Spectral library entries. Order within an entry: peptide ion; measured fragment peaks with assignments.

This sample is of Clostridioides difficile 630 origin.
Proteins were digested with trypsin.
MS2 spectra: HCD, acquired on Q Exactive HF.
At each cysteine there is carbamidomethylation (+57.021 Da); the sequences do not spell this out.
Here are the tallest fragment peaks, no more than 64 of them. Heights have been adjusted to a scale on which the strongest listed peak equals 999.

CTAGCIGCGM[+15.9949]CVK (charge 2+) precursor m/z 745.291
120.081	78	?
129.102	124	y1-H2O
130.086	112	y1-NH3
133.043	451	a1
136.076	97	?
143.082	102	?
147.113	101	y1
153.067	81	?
171.076	245	?
189.070	107	?
202.715	63	?
212.170	282	?
218.059	76	internal-GC
221.875	61	?
234.090	467	a2
244.075	457	b2-H2O
246.180	65	y2
262.085	484	b2
289.097	323	internal-AGC
305.987	68	?
315.113	452	b3-H2O
333.123	237	b3
364.690	68	?
381.124	106	?
390.146	119	b4
406.210	130	y3
448.231	82	?
463.241	80	?
546.269	64	y5-CH4SO
563.999	62	?
599.779	133	?
610.271	145	y5
672.768	78	?
681.783	999	?
706.299	97	y6-CH4SO
736.834	75	?
737.316	296	?
763.321	787	y7-CH4SO
770.304	116	y6
827.320	883	y7
876.406	318	y8-CH4SO
940.405	392	y8
1028.420	96	?
1036.438	103	y9-CH4SO
1093.466	424	y10-CH4SO
1094.452	79	?
1100.442	79	y9
1157.448	290	y10
1164.491	565	y11-CH4SO
1228.499	235	y11
Confidence: 99%

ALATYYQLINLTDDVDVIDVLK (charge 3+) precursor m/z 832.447
129.102	56	y1-H2O
130.086	157	y1-NH3
136.076	371	Imm-Y
147.113	165	y1
157.134	999	a2
173.092	74	internal-AT
183.113	57	?
185.129	772	b2
187.108	203	internal-DV-CO
199.180	72	?
200.140	386	internal-IN-CO
215.103	201	internal-DV
228.134	346	internal-IN
237.123	72	internal-TY-CO
256.166	197	b3
260.197	278	y2
265.119	58	internal-TY
268.166	60	?
292.130	364	internal-YQ
318.145	192	?
328.186	226	internal-DVI
330.127	75	?
332.110	223	internal-TDD
339.203	188	b4-H2O
341.219	136	internal-LIN
357.214	116	b4
359.264	235	y3
405.214	156	internal-YQL
427.256	57	internal-VDVI
431.232	70	?
443.216	218	internal-DVID
445.152	104	?
455.193	164	internal-YYQ
474.294	429	y4
492.285	56	a5
502.266	185	b5-H2O
520.275	64	b5
542.281	198	?
544.228	138	?
546.206	122	?
559.238	60	?
568.279	68	internal-YYQL
587.380	412	y5
645.278	64	?
665.333	64	b6-H2O
683.339	63	b6
686.448	349	y6
722.351	62	?
740.357	168	?
793.388	192	b7-H2O
801.470	973	y7
811.399	229	b7
873.395	70	?
900.547	284	y8
906.472	254	b8-H2O
924.485	312	b8
941.052	66	?
1015.569	315	y9
1130.593	599	y10
1231.644	641	y11
1344.724	70	y12
1345.734	72	y12 isotope
1440.754	61	y13-H2O
1458.783	241	y13
Confidence: 99%

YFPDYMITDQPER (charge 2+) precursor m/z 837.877
120.081	750	Imm-F
129.103	61	?
133.043	179	?
136.076	999	Imm-Y
141.102	49	?
143.119	46	?
147.113	51	?
159.092	56	?
165.103	112	?
175.120	164	y1
185.093	149	internal-PD-CO
187.144	234	internal-IT-CO
199.181	378	?
201.124	128	?
210.342	160	?
213.087	658	internal-PD
215.140	102	internal-IT
219.150	48	?
227.176	110	?
229.119	39	?
235.145	61	?
240.134	55	?
247.144	42	?
276.065	125	?
276.135	94	?
283.144	828	a2
295.111	61	internal-YM
300.155	37	?
311.142	117	b2
316.115	47	?
348.155	51	?
376.150	753	internal-PDY
401.216	278	y3
405.109	106	?
476.143	56	?
479.196	182	?
507.192	313	internal-PDYM
511.270	43	y4-H2O
512.250	115	y4-NH3
529.274	645	y4
544.281	50	?
592.282	53	?
593.333	106	?
620.275	103	internal-PDYMI
644.300	188	y5
672.379	41	?
682.811	172	y11 2+
690.382	785	?
694.312	42	?
745.347	903	y6
858.432	793	y7
907.417	54	?
908.436	39	?
963.492	44	?
989.469	579	y8
1033.484	44	?
1055.511	45	?
1090.520	99	?
1149.574	106	?
1152.536	603	y9
1220.632	53	?
1267.571	372	y10
1364.620	754	y11
1479.707	40	?
Confidence: 99%

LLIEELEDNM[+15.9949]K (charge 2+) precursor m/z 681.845
102.055	74	Imm-E
120.081	231	?
129.102	347	y1-H2O
130.086	178	y1-NH3
136.075	297	?
143.118	89	?
147.113	241	y1
159.092	82	?
171.112	45	?
183.150	39	?
186.124	77	?
187.144	48	?
192.944	34	?
199.181	999	a2
201.122	64	?
204.985	45	?
211.859	130	?
215.140	228	internal-IE-CO
221.085	47	?
225.043	68	?
227.176	746	b2
228.134	62	?
230.151	39	y2-CH4SO
233.164	41	?
239.095	59	?
243.135	231	internal-IE
294.184	63	?
344.193	61	y3-CH4SO
351.204	54	?
372.178	144	internal-IEE
408.192	68	y3
420.824	34	?
450.123	39	?
459.217	152	?
485.263	55	internal-LIEE
523.220	87	y4
652.264	183	y5
701.349	81	y6-CH4SO
765.351	156	y6
830.395	162	y7-CH4SO
876.390	60	?
894.390	235	y7
941.408	42	?
942.421	45	?
959.434	235	y8-CH4SO
997.492	50	?
1005.417	70	y8-H2O
1023.430	268	y8
1072.516	302	y9-CH4SO
1136.518	230	y9
Confidence: 99%